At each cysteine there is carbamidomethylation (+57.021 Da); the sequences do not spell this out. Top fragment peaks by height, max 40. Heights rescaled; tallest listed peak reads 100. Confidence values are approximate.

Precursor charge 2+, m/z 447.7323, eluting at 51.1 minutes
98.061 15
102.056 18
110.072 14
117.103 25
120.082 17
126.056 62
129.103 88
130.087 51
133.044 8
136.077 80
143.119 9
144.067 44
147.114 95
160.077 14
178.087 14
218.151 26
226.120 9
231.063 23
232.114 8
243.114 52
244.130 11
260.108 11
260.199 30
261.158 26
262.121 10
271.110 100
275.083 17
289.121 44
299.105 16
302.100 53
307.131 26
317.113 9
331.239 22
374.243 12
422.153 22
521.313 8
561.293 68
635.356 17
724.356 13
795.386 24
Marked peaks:
y1	147.114
y1-H2O	129.103
y1-NH3	130.087
y2	261.158
y6	795.386
int(CNF)	422.153
imm(F)	120.082
y5	635.356
y3	374.243
b2	260.108
y2-NH3	244.130
imm(C(cam))	133.044
a2	232.114
y4	521.313
Peptide call: VCNFLNK
Assignment confidence: secure
Elemental formula: C39H63N11O11S
Theoretical neutral mass: 893.4429 Da
Precursor error: +8.0 ppm
Matched intensity: 33%
Cleavages seen: 6 of 6
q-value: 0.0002

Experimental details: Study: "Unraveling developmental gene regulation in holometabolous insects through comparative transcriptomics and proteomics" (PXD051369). The origin of the sample is Bombyx mori. The sample: material: whole animal; time: egg, freshly laid (white); stage: egg. The proteins were cleaved with trypsin. Note that the data were acquired on Orbitrap Exploris 480 with HCD fragmentation.